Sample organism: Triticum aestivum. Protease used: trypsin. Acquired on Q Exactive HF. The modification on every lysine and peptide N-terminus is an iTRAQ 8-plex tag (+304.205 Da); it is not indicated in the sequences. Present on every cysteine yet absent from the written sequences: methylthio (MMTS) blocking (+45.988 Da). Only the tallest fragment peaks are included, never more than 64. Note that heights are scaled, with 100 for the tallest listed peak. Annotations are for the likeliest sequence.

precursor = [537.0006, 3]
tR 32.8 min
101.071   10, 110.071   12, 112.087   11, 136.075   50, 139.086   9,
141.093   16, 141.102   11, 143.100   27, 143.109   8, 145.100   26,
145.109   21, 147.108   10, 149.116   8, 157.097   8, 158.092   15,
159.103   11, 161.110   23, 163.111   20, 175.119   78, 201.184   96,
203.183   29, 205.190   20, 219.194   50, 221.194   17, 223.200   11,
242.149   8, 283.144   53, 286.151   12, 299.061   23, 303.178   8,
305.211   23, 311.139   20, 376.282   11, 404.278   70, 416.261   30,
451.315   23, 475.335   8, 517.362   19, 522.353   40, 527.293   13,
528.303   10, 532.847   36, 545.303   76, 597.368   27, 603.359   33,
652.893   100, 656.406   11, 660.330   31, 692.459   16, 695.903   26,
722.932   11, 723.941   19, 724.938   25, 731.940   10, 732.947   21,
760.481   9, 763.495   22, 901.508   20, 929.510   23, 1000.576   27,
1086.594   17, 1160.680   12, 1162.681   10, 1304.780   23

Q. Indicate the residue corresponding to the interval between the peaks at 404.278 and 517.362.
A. Peak-to-peak difference 113.084; matches leucine or isoleucine (L/I), residue mass 113.084.

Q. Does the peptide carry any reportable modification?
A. Nope.

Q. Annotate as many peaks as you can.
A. y1+ +R (175.119); y2+ +Q (303.178); y3+ +L (416.261); y4+ +E (545.303); y5+ +D (660.330); y7++ +LK (603.359); b1+ +V (404.278); b2+ +L (517.362); b3++ +K (475.335); b4++ +D (532.847); b5++ +E (597.368); y1-NH3+ (158.092); y2-NH3+ (286.151); y4-H2O+ (527.293); a1+ (376.282); Imm-Q (101.071); Imm-R-NH3 (112.087); tag ion (305.211)

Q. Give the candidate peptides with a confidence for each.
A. VLKDELQR [secure]

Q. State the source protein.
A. AAA+ ATPase domain-containing protein (LOC123071950, A0A077RXS4), residues 48 to 55 (shared; other genes: 3).

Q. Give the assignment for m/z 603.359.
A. What appears at m/z 603.359 is y7++, namely the last 7 residues (LKDELQR), charge 2+.

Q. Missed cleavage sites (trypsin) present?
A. Missed cleavages: 1; C-terminal to K3.